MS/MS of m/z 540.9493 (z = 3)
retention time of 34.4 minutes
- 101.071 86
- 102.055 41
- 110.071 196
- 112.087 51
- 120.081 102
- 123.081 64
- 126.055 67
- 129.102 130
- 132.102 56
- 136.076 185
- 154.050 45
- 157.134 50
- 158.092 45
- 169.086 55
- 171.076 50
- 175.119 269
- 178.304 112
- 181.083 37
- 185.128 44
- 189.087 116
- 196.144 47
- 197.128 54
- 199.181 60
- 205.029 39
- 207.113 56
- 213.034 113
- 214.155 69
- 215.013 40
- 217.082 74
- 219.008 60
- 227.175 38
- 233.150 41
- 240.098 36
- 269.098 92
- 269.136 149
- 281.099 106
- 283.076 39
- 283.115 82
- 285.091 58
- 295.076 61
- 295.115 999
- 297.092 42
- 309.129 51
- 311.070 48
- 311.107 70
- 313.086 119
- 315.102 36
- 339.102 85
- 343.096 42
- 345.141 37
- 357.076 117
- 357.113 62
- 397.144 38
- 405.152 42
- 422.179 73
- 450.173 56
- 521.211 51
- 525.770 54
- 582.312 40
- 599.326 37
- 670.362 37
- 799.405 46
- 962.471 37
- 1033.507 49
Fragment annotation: immonium Q 101.071; immonium E 102.055; immonium R-NH3 112.087; immonium Y 136.076; y1-NH3 158.092; y1 175.119; a2 189.087; b2 217.082; b3 345.141; y8(2+) 525.770; y9(2+) 582.312; y5-NH3 670.362; y6-NH3 799.405; y7-NH3 962.471; y8-NH3 1033.507
Candidates, best first:
1. SEQLLAYEQLRDR (fairly confident, 90%)
Error: -0.4 ppm
Intensity explained: 22%
Backbone bonds with an ion: 5 of 12
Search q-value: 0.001
Source protein: Uncharacterized protein (O3P69_020169, A0AAW0TK34)
Taxon: Scylla paramamosain
Precursor neutral mass: 1619.826 Da
Order taken from the database: S1-E2, A6-D12

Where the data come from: Sample: Scylla paramamosain. Gill proteins extracted with 8 M urea and sonication, cleaned up, separated by SDS-PAGE in five fractions, in-gel trypsin digestion, fractions pooled; C18 nanoLC with 194 min gradient on Orbitrap Fusion Lumos, DDA HCD; MaxQuant LFQ. Peptides were produced with trypsin as the protease. Instrument: Orbitrap Fusion Lumos; fragmentation: HCD.